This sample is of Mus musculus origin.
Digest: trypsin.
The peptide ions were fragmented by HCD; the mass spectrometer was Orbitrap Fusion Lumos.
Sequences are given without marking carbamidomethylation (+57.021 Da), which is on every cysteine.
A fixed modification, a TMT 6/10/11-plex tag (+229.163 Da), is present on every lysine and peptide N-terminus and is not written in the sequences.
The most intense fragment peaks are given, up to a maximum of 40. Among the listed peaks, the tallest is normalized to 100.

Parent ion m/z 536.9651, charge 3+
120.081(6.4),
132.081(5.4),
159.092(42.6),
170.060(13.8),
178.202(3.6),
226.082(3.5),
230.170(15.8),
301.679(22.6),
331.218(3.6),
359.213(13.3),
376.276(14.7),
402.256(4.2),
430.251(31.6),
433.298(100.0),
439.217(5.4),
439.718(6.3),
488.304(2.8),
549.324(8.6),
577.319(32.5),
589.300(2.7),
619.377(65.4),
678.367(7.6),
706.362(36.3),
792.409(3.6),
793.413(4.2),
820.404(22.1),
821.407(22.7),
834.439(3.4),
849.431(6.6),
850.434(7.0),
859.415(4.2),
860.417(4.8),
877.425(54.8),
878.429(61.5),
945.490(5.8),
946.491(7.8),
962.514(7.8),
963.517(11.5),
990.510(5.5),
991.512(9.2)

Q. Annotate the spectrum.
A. 376.276 is y1 | 433.298 is y2 | 619.377 is y3 | 359.213 is b1 | 430.251 is b2 | 577.319 is b3 | 706.362 is b4 | 820.404 is b5 | 877.425 is b6 | 990.510 is b7 | 301.679 is y3-17(2+) | 859.415 is b6-18 | 331.218 is a1 | 402.256 is a2 | 549.324 is a3 | 678.367 is a4 | 792.409 is a5 | 849.431 is a6 | 962.514 is a7 | 120.081 is Imm-F | 159.092 is Imm-W | 230.170 is whole tag | 821.407 is b5+i | 850.434 is a6+i | 878.429 is b6+i

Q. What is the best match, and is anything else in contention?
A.
- EAFENGLWGK, 99%